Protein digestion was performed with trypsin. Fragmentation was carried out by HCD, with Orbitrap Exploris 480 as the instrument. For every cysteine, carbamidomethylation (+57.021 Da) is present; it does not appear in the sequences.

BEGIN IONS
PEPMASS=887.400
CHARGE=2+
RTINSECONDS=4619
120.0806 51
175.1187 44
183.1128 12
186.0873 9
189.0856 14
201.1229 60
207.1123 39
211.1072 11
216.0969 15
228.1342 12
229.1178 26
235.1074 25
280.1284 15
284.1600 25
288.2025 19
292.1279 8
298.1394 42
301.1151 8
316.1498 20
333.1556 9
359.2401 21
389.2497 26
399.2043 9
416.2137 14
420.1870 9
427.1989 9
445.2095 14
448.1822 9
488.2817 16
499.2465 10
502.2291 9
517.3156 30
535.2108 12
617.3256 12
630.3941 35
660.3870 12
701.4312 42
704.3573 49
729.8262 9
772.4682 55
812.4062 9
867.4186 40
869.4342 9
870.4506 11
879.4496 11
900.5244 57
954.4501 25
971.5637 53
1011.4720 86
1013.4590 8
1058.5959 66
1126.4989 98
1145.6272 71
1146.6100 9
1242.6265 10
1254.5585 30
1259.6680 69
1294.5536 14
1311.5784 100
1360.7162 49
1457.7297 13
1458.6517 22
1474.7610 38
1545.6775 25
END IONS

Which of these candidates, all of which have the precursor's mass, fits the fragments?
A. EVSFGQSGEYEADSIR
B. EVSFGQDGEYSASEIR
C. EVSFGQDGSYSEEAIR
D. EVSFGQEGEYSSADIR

Answer: C
In terms of matched b and y ions, the counts are 10 for A, 12 for B, 17 for C and 10 for D.

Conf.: 0.99
Fragment matches: 120.08 [F immonium]; 175.12 [y1]; 186.09 [GQ internal]; 201.12 [a2]; 207.11 [SF-CO internal]; 211.11 [b2-H2O]; 229.12 [b2]; 235.11 [SF internal]; 288.20 [y2]; 292.13 [SFG internal]; 298.14 [b3-H2O]; 301.12 [GQD internal]; 316.15 [b3]; 333.16 [FGQ internal]; 359.24 [y3]; 420.19 [SFGQ internal]; 445.21 [b4-H2O]; 448.18 [FGQD internal]; 488.28 [y4]; 502.23 [b5-H2O]; 617.33 [y5]; 704.36 [y6]; 729.83 [y13²⁺]; 867.42 [y7]; 954.45 [y8]; 1011.47 [y9]; 1126.50 [y10]; 1254.56 [y11]; 1294.55 [y12-NH3]; 1311.58 [y12]; 1458.65 [y13]; 1545.68 [y14]